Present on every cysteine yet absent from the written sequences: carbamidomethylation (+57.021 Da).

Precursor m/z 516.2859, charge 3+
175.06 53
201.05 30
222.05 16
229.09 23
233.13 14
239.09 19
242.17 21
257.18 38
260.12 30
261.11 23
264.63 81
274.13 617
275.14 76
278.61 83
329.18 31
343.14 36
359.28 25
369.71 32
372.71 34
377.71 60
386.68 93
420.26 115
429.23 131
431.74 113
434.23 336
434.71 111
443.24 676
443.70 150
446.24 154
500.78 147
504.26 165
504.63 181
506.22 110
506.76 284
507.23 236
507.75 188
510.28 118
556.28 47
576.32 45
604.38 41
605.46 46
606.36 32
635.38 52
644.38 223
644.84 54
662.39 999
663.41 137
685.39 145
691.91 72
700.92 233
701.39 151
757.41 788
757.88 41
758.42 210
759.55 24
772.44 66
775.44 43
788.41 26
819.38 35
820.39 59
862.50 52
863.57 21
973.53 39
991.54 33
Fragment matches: 260.12 -> y2 +IK, 359.28 -> y3 +V, 446.24 -> y4 +S, 274.13 -> y5++ +T, 662.39 -> y6 +D, 775.44 -> y7 +L, 862.50 -> y8 +S, 431.74 -> y8++, 991.54 -> y9 +E, 556.28 -> b5, 278.61 -> b5++, 685.39 -> b6 +E, 772.44 -> b7 +S, 386.68 -> b7++, 443.24 -> b8++ +L, 500.78 -> b9++ +D, 700.92 -> b13++, 242.17 -> y2-H2O, 429.23 -> y4-NH3, 434.23 -> b8-H2O++, 644.38 -> b12++ or y6-H2O, 510.28 -> precursor-H2O+++, 663.41 -> y6 13C, 863.57 -> y8 13C
Hits:
* SRQIAESLDTSVIK, 0.99
PTMs: none | Elemental formula: C65H115N19O24 | Calculated mass: 1545.8362 Da | Bond coverage: 9 of 13 | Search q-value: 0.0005 | Neutral mass: 1545.836 Da

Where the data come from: Sample species: Acidithiobacillus caldus. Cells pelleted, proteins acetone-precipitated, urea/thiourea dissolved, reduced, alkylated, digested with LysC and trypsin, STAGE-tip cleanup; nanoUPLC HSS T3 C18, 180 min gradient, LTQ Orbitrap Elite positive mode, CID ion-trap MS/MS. Recorded for this sample: material: planktonic cells. Digestion protease: trypsin. Instrument | LTQ Orbitrap Elite. Fragment tolerance: 0.5 m/z.